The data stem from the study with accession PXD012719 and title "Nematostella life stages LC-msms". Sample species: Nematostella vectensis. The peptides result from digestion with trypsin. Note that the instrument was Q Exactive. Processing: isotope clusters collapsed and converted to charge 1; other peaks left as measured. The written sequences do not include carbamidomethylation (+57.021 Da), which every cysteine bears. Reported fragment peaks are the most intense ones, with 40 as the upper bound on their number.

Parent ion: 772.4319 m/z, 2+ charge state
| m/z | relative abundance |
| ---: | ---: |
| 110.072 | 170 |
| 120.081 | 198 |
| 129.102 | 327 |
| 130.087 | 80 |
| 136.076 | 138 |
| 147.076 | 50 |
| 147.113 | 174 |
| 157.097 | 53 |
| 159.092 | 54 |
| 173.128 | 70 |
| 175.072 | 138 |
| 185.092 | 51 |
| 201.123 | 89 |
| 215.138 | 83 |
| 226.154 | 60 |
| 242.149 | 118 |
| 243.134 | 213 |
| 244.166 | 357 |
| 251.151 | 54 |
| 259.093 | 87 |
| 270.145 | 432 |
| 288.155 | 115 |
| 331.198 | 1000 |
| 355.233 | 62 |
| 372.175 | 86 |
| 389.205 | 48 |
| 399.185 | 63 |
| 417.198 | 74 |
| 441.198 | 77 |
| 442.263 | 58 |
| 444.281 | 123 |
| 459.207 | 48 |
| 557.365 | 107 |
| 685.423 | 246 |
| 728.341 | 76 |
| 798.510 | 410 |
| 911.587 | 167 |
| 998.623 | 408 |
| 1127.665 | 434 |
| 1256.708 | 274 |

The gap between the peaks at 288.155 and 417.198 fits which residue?
Gap of 129.043 observed, consistent with residue mass 129.043 for glutamate (E).

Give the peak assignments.
129.102 = y1-H2O, 130.087 = y1-NH3, 147.076 = a2, 147.113 = y1, 157.097 = internal-SP-CO, 173.128 = internal-SL-CO, 175.072 = b2, 185.092 = internal-SP, 201.123 = internal-SL, 215.138 = internal-LE-CO, 226.154 = y2-H2O, 242.149 = internal-IQ, 243.134 = internal-LE, 244.166 = y2, 259.093 = internal-EE, 270.145 = b3-H2O, 288.155 = b3, 331.198 = y3, 355.233 = internal-LIQ, 372.175 = internal-LEE, 389.205 = a4, 399.185 = b4-H2O, 417.198 = b4, 442.263 = internal-SLIQ, 444.281 = y4, 459.207 = internal-SLEE, 557.365 = y5, 685.423 = y6, 728.341 = b7-H2O, 798.510 = y7, 911.587 = y8, 998.623 = y9, 1127.665 = y10, 1256.708 = y11

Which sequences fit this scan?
{"SSLEESLIQILSPK": "firm, 99%"}

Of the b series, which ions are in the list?
b2, b3 and b4.

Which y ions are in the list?
y1, y2, y3, y4, y5, y6, y7, y8, y9, y10 and y11.